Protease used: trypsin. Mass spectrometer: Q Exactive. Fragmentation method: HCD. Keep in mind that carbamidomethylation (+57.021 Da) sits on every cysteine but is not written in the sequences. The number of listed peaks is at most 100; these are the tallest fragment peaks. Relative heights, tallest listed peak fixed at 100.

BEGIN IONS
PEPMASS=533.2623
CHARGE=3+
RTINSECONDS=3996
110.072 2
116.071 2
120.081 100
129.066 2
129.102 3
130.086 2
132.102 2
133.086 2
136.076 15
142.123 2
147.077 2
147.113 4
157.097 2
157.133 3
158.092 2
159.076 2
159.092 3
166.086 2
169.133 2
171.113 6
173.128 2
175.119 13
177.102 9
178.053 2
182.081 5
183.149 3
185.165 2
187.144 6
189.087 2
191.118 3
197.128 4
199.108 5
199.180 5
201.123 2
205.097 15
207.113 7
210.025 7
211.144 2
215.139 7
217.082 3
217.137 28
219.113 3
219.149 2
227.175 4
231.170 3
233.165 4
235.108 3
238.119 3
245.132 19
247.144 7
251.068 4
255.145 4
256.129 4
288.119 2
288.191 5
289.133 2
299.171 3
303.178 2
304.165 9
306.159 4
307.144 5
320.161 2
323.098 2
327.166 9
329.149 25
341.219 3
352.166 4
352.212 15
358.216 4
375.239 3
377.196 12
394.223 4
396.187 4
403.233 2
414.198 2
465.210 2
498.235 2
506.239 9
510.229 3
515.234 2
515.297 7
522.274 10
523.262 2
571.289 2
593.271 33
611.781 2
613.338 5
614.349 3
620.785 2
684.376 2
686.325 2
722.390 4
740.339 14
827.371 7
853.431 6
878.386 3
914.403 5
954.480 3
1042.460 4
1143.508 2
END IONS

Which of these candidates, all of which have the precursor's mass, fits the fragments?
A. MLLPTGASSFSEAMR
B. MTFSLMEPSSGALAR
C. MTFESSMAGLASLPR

Pick A, MLLPTGASSFSEAMR. b and y ions with a match: 15 for A, 1 for B and 1 for C.

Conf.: confident
Ions assigned: y1 = 175.119 | y2 = 306.159 | y3 = 377.196 | y4 = 506.239 | y5 = 593.271 | y6 = 740.339 | y7 = 827.371 | y8 = 914.403 | y10 = 1042.460 | y11 = 1143.508 | y12 2+ = 620.785 | b2 = 245.132 | b3 = 358.216 | b6 = 613.338 | b7 = 684.376 | y1-NH3 = 158.092 | y2-NH3 = 289.133 | y12-H2O 2+ = 611.781 | a2 = 217.137 | int. GA = 129.066 | int. TG = 159.076 | int. PT-CO = 171.113 | int. LP-CO = 183.149 | int. SE-CO = 189.087 | int. PT = 199.108 | int. LL-CO = 199.180 | int. SF-CO = 207.113 | int. LP = 211.144 | int. SE = 217.082 | int. LL = 227.175 | int. SF = 235.108 | int. PTG-H2O = 238.119 | int. PTG = 256.129 | int. SEA = 288.119 | int. PTGA = 327.166 | int. PTGAS = 414.198 | imm(F) = 120.081